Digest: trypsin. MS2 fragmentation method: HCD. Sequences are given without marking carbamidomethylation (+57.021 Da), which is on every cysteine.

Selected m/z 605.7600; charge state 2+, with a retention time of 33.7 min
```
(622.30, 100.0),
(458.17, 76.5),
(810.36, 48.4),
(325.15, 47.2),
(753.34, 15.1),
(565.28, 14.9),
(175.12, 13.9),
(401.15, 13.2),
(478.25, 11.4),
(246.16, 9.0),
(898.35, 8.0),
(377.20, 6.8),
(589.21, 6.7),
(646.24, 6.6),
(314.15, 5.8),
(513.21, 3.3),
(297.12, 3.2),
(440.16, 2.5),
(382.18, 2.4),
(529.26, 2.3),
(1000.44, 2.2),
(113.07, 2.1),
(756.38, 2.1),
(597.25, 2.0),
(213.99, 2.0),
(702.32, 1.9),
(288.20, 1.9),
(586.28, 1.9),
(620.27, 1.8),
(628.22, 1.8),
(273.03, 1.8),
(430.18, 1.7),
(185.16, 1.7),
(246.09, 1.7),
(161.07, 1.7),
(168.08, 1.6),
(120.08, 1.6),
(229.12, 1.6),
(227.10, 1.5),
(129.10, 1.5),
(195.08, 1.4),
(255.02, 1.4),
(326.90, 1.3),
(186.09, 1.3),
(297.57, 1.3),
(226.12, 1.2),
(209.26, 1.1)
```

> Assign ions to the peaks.
175.12 [y1]; 195.08 [b2-H2O]; 246.09 [int(GMG)]; 246.16 [y2]; 377.20 [y3]; 401.15 [b4]; 430.18 [a5]; 440.16 [b5-H2O]; 458.17 [b5]; 478.25 [y4]; 565.28 [y5]; 589.21 [b6]; 597.25 [prec-NH3²⁺]; 622.30 [y6]; 628.22 [b7-H2O]; 646.24 [b7]; 753.34 [y7]; 810.36 [y8]

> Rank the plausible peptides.
(-17.03)-QTGMGMGSTMAR (90%)